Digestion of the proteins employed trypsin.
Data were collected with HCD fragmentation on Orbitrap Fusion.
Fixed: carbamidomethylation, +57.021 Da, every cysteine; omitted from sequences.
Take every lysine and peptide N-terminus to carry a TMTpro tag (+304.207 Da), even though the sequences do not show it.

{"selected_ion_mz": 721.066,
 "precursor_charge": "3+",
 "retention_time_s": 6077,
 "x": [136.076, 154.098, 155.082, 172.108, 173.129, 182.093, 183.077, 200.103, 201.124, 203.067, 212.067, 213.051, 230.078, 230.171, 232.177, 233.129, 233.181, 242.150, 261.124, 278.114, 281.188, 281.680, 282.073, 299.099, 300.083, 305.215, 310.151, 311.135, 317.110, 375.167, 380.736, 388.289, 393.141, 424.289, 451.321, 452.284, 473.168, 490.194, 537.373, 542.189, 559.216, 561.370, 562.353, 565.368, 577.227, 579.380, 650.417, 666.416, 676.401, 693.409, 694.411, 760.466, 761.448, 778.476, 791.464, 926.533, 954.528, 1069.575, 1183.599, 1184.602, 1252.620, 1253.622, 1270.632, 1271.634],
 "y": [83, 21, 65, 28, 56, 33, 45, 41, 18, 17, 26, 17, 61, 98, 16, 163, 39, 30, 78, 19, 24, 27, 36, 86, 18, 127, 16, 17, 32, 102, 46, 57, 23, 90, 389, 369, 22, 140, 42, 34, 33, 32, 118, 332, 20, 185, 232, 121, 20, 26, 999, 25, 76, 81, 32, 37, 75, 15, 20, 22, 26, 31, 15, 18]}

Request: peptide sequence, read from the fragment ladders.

Precursor m/z 721.066, charge 3+, neutral mass 2160.176 Da.

Take water plus a proton (19.018) as the start and read the y series from the C-terminus:
y1 451.321: +432.303 = K(+304.21)
y2 579.380: +128.059 = Q
y3 650.417: +71.037 = A
y4 778.476: +128.059 = Q
End of the y ladder to MH+: 1382.71 = a gap, not read here

b series, N-terminal end first, starting from the mass of a proton (1.007):
b1 452.284: +451.277 = F with the terminal +304.21
b2 565.368: +113.084 = L/I
b3 694.411: +129.043 = E
b4 791.464: +97.053 = P
b5 954.528: +163.064 = Y
b7 1183.599: +229.071 = perhaps D + N (order unknown)
b8 1270.632: +87.033 = S

Between the cleavages of b 1270.632 and y 778.476, by the precursor mass: 113.08 = L/I

Sequence with mass gaps: FLEPY(229.071 Da)SLQAQK. Each L may be isoleucine.

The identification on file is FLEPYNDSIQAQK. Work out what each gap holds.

- ND: calculated 229.070, observed 229.071
Peptide mass: 2160.171 Da (calculated).

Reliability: 99%
Fragment assignments: {"136.076": "Imm-Y", "172.108": "QA-CO internal", "173.129": "SI-CO internal", "200.103": "QA internal", "201.124": "SI internal", "203.067": "DS internal", "230.078": "ND internal", "233.129": "PY-CO internal", "242.150": "IQ internal", "261.124": "PY internal", "278.114": "YN internal", "281.680": "y2-NH3²⁺", "299.099": "NDS-H2O internal", "305.215": "cleaved tag", "317.110": "NDS internal", "375.167": "PYN internal", "393.141": "YND internal", "424.289": "a1", "451.321": "y1", "452.284": "b1", "490.194": "PYND internal", "537.373": "a2", "561.370": "y2-H2O", "562.353": "y2-NH3", "565.368": "b2", "577.227": "PYNDS internal", "579.380": "y2", "650.417": "y3", "666.416": "a3", "676.401": "b3-H2O", "694.411": "b3", "760.466": "y4-H2O", "761.448": "y4-NH3", "778.476": "y4", "791.464": "b4", "926.533": "a5", "954.528": "b5", "1183.599": "b7", "1184.602": "b7 M+1", "1252.620": "b8-H2O", "1253.622": "b8-H2O M+1", "1270.632": "b8", "1271.634": "b8 M+1"}